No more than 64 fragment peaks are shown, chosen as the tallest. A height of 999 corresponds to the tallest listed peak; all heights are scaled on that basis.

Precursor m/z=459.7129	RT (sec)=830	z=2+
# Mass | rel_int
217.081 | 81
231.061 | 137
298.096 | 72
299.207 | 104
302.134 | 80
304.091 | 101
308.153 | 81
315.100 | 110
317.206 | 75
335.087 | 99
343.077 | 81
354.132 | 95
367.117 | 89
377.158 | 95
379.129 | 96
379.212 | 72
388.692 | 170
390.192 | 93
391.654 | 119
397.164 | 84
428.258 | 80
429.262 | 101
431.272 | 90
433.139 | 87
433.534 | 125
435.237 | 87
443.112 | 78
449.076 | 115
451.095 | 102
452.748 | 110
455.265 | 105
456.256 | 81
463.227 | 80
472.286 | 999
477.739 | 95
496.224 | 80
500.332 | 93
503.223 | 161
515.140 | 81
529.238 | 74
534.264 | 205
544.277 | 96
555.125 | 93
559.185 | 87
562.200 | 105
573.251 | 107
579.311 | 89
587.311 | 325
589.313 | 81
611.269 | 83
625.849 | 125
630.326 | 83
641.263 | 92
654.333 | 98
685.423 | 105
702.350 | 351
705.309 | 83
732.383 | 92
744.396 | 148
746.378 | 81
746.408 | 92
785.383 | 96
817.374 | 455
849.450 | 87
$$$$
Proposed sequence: TDDDPTVR 99%
Molecular formula: C36H59N11O17
Calculated mass: 917.4090 Da
Precursor mass error: +2.4 ppm
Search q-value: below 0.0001
From protein: Ribonuclease P protein component (rnpA, B8H1E9)
Location: 41-48
Measured neutral mass: 917.411 Da
Residues the ladder does not order: P5-R8
Peak identities: y4 (472.286); y5 (587.311); y6 (702.350); y7 (817.374); b2 (217.081); y4-NH3 (455.265)

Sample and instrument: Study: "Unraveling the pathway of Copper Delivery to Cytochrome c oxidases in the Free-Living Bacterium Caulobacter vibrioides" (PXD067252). The sample was taken from Caulobacter vibrioides NA1000. The proteins were cleaved with trypsin. The instrument was timsTOF Pro.